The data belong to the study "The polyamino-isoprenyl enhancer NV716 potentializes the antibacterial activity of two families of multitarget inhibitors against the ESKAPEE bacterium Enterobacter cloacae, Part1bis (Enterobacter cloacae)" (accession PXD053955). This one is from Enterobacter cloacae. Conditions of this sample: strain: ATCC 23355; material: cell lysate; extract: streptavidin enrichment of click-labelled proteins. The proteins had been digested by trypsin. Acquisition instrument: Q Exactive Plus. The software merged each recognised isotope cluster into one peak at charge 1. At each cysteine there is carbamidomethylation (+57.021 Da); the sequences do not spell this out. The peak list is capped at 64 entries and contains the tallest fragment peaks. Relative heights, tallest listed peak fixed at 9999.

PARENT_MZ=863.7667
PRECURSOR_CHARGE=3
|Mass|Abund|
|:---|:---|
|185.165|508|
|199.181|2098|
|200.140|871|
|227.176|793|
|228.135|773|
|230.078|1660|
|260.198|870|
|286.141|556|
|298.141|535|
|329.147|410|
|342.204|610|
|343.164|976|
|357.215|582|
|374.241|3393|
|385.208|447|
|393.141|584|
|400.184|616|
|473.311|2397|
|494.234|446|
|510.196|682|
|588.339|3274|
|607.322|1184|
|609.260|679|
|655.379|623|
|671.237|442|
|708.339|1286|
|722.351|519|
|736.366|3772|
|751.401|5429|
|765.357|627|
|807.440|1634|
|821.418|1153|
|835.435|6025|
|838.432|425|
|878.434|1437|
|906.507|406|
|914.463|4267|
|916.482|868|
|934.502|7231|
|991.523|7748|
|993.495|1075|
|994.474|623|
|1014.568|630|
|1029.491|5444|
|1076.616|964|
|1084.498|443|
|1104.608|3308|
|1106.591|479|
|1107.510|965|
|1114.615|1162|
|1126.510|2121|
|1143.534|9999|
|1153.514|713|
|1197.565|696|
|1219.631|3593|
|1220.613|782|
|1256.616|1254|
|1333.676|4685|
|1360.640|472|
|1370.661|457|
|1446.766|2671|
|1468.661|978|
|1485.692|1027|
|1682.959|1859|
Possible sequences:
#1 LLDAGHEVVGIDNLNDYYDVNLK	very strong, 99%
Modified residues: none | Monoisotopic mass: 2588.2758 Da | Bonds covered: 18 of 22 | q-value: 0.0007 | Order not shown by the fragments: A4-H6, L22-K23
Interpreted peaks: y9 at 1143.534, b10 at 991.523, b9 at 934.502, b8 at 835.435, y8 at 1029.491, y6 at 751.401, b13 at 1333.676, y7 at 914.463, b7 at 736.366, b12 at 1219.631, y3 at 374.241, b11 at 1104.608, y5 at 588.339, b14 at 1446.766, y4 at 473.311, y9-NH3 at 1126.510, a2 at 199.181, internal DN at 230.078, a8 at 807.440, y10 at 1256.616, b6 at 607.322, y12 at 1485.692, y12-NH3 at 1468.661, internal IDN at 343.164, a11 at 1076.616, internal NL-CO at 200.140, y2 at 260.198, b2 at 227.176, internal NL at 228.135, internal GIDN at 400.184, b3 at 342.204, internal NDY at 393.141, y3-NH3 at 357.215, internal GID at 286.141, y11 at 1370.661, internal EVVG at 385.208, internal DVN at 329.147, a9 at 906.507